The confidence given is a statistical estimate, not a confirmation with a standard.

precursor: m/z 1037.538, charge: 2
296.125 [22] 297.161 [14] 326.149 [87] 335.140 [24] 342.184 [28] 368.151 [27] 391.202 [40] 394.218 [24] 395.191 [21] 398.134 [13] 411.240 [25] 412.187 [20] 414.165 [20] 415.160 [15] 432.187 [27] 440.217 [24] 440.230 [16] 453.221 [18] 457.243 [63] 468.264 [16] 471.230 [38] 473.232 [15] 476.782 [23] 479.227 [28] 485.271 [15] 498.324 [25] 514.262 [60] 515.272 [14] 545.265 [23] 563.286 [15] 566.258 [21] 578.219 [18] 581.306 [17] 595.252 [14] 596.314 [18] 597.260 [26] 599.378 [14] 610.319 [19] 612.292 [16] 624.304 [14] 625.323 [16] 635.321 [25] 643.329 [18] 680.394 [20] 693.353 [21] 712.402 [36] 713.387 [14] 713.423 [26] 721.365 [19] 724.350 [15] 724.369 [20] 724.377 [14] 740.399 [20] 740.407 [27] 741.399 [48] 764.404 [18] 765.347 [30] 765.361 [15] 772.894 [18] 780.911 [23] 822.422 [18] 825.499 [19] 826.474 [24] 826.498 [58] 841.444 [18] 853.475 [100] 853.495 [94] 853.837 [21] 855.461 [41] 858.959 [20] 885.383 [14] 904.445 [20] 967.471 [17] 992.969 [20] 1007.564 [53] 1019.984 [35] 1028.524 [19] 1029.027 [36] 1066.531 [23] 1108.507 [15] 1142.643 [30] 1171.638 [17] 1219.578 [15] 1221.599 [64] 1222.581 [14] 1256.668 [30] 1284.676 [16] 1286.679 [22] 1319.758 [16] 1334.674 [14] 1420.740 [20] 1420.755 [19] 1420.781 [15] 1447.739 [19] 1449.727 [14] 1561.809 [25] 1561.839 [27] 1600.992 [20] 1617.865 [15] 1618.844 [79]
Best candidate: DQARGLVLPGYNYLGPGNGL
Confidence: high, 90%
Modified residues: none | Molecular formula: C93H144N26O28 | Theoretical neutral mass: 2073.0643 Da | Share of listed intensity explained: 31% | Cleavages seen: 9 of 19 | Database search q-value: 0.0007 | Measured neutral mass: 2073.061 Da | Order taken from the database: D1-R4, G5-V7, P9-G10, P16-L20
Matched peaks: 853.495 (b8); 326.149 (GPGN internal); 1221.599 (y12); 457.243 (y5); 514.262 (y6); 1007.564 (b10); 471.230 (b4); 1029.027 (p-17(2+)); 432.187 (PGYN internal); 740.407 (b7); 440.217 (y5-17); 780.911 (b14(2+)); 904.445 (y9); 724.369 (b13(2+)); 1028.524 (p-18(2+)); 1447.739 (b13); 825.499 (a8); 610.319 (y7-17); 453.221 (b4-18); 1284.676 (b12); 1617.865 (b15); 624.304 (b6-17); 595.252 (PGYNY internal); 1334.674 (y13)

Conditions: Sample details: organism: adeno-associated virus (recombinant vector); strain: AAV serotype 5; material: purified recombinant AAV vector preparation. Proteins were cut into peptides with Asp-N. The peptides were measured on timsTOF fleX MALDI-2.